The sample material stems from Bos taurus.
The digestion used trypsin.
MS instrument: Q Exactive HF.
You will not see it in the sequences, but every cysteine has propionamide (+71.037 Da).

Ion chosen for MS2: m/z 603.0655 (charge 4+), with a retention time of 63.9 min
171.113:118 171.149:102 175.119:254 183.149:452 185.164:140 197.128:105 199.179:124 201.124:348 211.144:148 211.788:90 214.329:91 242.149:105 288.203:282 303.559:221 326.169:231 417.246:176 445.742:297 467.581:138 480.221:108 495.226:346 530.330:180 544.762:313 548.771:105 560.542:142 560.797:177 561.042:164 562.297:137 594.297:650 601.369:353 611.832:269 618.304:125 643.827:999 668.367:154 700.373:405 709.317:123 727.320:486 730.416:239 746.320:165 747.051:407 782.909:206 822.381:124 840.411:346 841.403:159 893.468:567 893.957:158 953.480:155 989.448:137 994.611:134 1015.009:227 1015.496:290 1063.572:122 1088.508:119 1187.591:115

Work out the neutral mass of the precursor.
Evaluating 4 × (m/z − 1.00728) gives 2408.233 Da.

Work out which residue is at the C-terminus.
R, that is, arginine.

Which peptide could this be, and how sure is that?
GIPLDQGSELLVVVKDHETM(ox)GR
Posterior probability: 0.99
Could also be: none

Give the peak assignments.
{"y1+": 175.119, "y4+": 480.221, "y6+": 746.320, "y8+": 989.448, "y8++": 495.226, "y9+": 1088.508, "y9++": 544.762, "y10+": 1187.591, "y10++": 594.297, "y11++": 643.827, "y12++": 700.373, "y16++": 893.468, "y18++": 1015.009, "y20+++": 747.051, "y20++++": 560.542, "b2+": 171.113, "y10-CH4SO++": 562.297, "y11-CH4SO++": 611.832, "int(PLD)": 326.169, "y20++++ M+1": 560.797}
Likely also present: AAVPSGASTGIYEALELR/3 at m/z 602.32, with b3+ 242.149, y2+ 288.203, y3+ 417.246, y4+ 530.330, y5+ 601.369, y9+ 1063.572